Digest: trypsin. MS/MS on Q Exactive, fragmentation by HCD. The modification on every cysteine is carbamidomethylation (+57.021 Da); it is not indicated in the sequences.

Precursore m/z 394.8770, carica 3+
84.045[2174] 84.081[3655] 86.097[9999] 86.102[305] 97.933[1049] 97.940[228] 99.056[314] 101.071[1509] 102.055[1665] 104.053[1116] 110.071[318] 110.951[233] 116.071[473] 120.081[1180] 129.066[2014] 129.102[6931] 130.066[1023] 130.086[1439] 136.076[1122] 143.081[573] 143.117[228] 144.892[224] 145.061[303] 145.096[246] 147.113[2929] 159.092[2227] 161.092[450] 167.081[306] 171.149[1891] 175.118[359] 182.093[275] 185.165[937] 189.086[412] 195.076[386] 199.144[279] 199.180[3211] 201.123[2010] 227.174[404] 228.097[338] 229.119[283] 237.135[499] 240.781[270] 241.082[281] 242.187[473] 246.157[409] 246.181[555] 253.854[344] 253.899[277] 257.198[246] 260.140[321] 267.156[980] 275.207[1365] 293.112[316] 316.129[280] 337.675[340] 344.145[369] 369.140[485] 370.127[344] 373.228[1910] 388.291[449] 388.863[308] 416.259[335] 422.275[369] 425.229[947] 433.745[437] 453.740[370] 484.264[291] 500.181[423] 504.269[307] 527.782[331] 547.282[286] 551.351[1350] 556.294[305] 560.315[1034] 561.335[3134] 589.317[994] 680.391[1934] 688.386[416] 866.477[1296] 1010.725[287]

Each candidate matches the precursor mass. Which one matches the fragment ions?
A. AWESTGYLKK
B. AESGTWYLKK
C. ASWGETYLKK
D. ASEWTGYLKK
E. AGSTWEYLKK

E = AGSTWEYLKK. Count of matched b and y ions: 5 for A, 5 for B, 5 for C, 5 for D and 11 for E.

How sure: almost certain, 99%
Marked peaks:
ion	m/z
immonium E-H2O	84.045
immonium K-NH3	84.081
immonium L/I	86.097
a(2)	101.071
immonium E	102.055
b(2)	129.066
y(1)-H2O	129.102
y(1)-NH3	130.086
immonium Y	136.076
y(1)	147.113
immonium W	159.092
y(2)-H2O	257.198
y(2)	275.207
y(3)	388.291
y(6)-NH3++	425.229
y(6)++	433.745
y(7)++	484.264
y(8)++	527.782
y(9)-H2O++	547.282
y(4)	551.351
y(9)++	556.294
y(5)	680.391
y(6)	866.477